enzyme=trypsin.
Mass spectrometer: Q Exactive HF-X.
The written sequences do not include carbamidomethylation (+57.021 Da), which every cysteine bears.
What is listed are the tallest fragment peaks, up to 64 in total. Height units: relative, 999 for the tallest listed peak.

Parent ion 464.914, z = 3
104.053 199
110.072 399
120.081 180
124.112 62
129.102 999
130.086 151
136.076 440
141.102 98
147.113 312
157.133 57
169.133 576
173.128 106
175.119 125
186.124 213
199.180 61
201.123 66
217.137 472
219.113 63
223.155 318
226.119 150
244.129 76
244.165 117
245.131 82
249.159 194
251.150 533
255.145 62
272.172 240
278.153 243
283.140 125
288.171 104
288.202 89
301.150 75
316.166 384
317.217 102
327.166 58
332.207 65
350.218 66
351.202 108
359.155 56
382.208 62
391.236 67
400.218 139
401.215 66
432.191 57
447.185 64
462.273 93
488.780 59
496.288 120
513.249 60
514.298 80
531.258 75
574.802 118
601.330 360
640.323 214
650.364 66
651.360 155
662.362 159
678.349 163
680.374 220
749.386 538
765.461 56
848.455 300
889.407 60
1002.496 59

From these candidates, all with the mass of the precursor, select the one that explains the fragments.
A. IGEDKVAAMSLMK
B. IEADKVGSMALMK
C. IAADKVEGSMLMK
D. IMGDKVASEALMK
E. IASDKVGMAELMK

D: IMGDKVASEALMK.

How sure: secure, 99%
Peak annotations: 147.113: y1, 278.153: y2, 391.236: y3, 462.273: y4, 678.349: y6, 749.386: y7, 848.455: y8, 488.780: y9(2+), 574.802: y11(2+), 640.323: y12(2+), 245.131: b2, 1002.496: b10, 129.102: y1-18, 130.086: y1-17, 217.137: a2, 301.150: internal GDK, 316.166: internal ALM, 359.155: internal ASEA, 400.218: internal GDKV, 432.191: internal MGDK, 104.053: immonium M